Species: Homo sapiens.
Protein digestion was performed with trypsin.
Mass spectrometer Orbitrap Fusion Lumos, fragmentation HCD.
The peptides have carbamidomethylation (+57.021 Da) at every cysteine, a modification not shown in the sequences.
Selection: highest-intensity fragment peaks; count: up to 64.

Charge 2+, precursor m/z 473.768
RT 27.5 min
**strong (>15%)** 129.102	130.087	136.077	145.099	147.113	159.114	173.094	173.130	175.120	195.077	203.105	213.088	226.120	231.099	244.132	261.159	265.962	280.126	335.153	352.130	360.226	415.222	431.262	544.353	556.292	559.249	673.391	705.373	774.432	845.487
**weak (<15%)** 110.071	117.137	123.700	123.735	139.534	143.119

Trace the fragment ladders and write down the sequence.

The precursor has m/z 473.768 and charge 2+, which gives a neutral mass of 945.521 Da.

y-ion ladder, read starting at the C-terminus, from H2O plus a proton (19.018):
y1 147.113: +128.095 = K
y2 261.159: +114.046 = N
y3 360.226: +99.067 = V
y4 431.262: +71.036 = A
y5 544.353: +113.091 = L/I
y6 673.391: +129.038 = possibly E
y7 774.432: +101.041 = T
y8 845.487: +71.055 = A
What is left from the last y ion to MH+: 101.04 = T

Sequence with mass gaps: TAT<gap 129.038>LAVNK. L = Leu or Ile.

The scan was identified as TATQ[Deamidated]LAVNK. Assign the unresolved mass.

Q[Deamidated] weighs 129.043, for the gap of 129.038.
The peptide's calculated mass is 945.513 Da.

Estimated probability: 99%
Peak annotations: y1 (147.11) | y2 (261.16) | y3 (360.23) | y4 (431.26) | y5 (544.35) | y6 (673.39) | y7 (774.43) | y8 (845.49) | b2 (173.09) | y1-H2O (129.10) | y1-NH3 (130.09) | y2-NH3 (244.13) | a2 (145.10) | internal-TQ[Deamidated]-CO (203.11) | internal-TQ[Deamidated]-H2O (213.09) | internal-TQ[Deamidated] (231.10) | internal-ATQ[Deamidated]L (415.22)